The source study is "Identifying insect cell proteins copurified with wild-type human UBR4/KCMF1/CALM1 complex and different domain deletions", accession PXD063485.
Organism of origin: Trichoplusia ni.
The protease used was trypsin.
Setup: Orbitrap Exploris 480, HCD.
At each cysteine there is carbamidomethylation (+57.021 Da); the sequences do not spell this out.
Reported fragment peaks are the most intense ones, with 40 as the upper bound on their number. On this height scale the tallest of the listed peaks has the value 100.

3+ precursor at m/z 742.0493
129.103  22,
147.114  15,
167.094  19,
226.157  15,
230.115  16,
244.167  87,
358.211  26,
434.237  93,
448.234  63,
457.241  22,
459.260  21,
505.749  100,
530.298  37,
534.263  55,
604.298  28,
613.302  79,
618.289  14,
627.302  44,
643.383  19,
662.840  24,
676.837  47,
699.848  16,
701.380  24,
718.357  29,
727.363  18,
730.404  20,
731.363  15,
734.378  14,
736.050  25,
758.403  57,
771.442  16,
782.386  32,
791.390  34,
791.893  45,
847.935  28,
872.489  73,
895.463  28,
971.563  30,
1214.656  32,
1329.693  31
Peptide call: LRGTLCGHN[Deamidated]GWVTQIATNPK
Estimated confidence: confident, 99%
Other contenders: none close
Formula: C96H154N30O29S
Precursor mass error: +1.9 ppm
Share of listed intensity explained: 77%
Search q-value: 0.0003
Source protein: Small ribosomal subunit protein RACK1 (LOC113499550, A0A7E5W5F8)
Position in protein: 7-26
Measured neutral mass: 2223.126 Da
Stretches of unproven order: L1-C6
Peak labels:
129.103  22 = y1-18,
147.114  15 = y1,
167.094  19 = n/a,
226.157  15 = y2-18,
230.115  16 = int(TQ),
244.167  87 = y2,
358.211  26 = y3,
434.237  93 = n/a,
448.234  63 = b8^2,
457.241  22 = n/a,
459.260  21 = y4,
505.749  100 = b9^2,
530.298  37 = y5,
534.263  55 = b10^2,
604.298  28 = n/a,
613.302  79 = n/a,
618.289  14 = b11-18^2,
627.302  44 = b11^2,
643.383  19 = y6,
662.840  24 = n/a,
676.837  47 = b12^2,
699.848  16 = n/a,
701.380  24 = b6,
718.357  29 = b13-18^2,
727.363  18 = b13^2,
730.404  20 = n/a,
731.363  15 = n/a,
734.378  14 = n/a,
736.050  25 = p-18^3,
758.403  57 = b7,
771.442  16 = y7,
782.386  32 = b14-18^2,
791.390  34 = b14^2,
791.893  45 = b14^2 isotope,
847.935  28 = b15^2,
872.489  73 = y8,
895.463  28 = b8,
971.563  30 = y9,
1214.656  32 = y11,
1329.693  31 = y12